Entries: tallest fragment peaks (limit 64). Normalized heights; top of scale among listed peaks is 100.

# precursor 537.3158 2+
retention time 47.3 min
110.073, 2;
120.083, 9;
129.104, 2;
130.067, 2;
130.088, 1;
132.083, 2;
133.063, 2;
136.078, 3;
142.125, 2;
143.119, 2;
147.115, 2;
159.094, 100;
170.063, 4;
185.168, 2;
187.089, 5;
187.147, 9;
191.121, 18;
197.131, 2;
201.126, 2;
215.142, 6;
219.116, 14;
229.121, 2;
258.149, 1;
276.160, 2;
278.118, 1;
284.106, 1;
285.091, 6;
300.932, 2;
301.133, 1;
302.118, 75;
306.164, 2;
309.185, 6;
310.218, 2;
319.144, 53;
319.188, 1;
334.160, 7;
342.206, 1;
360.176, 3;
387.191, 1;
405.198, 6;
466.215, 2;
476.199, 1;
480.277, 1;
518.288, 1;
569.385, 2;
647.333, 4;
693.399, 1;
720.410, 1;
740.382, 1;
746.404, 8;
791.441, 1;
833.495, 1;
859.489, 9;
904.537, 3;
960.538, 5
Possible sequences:
1) ITIVELEEK | fairly high
PTMs: none
Theoretical neutral mass: 1072.6016 Da
Matched intensity: 14%
Bonds covered: 7 of 8
Species: Carnobacterium divergens
Precursor neutral mass: 1072.617 Da
Order taken from the database: L6-E7
Fragment assignments:
110.073, 2 n/a;
120.083, 9 n/a;
129.104, 2 y(1)-H2O;
130.067, 2 n/a;
130.088, 1 y(1)-NH3;
132.083, 2 n/a;
133.063, 2 n/a;
136.078, 3 n/a;
142.125, 2 n/a;
143.119, 2 n/a;
147.115, 2 y(1);
159.094, 100 n/a;
170.063, 4 n/a;
185.168, 2 n/a;
187.089, 5 n/a;
187.147, 9 a(2);
191.121, 18 n/a;
197.131, 2 b(2)-H2O;
201.126, 2 n/a;
215.142, 6 b(2);
219.116, 14 n/a;
229.121, 2 n/a;
258.149, 1 y(2)-H2O;
276.160, 2 y(2);
278.118, 1 n/a;
284.106, 1 n/a;
285.091, 6 n/a;
300.932, 2 n/a;
301.133, 1 n/a;
302.118, 75 n/a;
306.164, 2 n/a;
309.185, 6 n/a;
310.218, 2 b(3)-H2O;
319.144, 53 n/a;
319.188, 1 n/a;
334.160, 7 n/a;
342.206, 1 n/a;
360.176, 3 n/a;
387.191, 1 y(3)-H2O;
405.198, 6 n/a;
466.215, 2 n/a;
476.199, 1 n/a;
480.277, 1 n/a;
518.288, 1 y(4);
569.385, 2 n/a;
647.333, 4 y(5);
693.399, 1 n/a;
720.410, 1 n/a;
740.382, 1 n/a;
746.404, 8 y(6);
791.441, 1 n/a;
833.495, 1 n/a;
859.489, 9 y(7);
904.537, 3 n/a;
960.538, 5 y(8)

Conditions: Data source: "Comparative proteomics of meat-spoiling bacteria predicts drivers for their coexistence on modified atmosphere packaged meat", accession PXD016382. The sample: material: bacterial cells; medium: meat simulation medium; time: exponential growth phase. Proteolytic enzyme: trypsin. MS/MS on Q Exactive HF-X, fragmentation by HCD.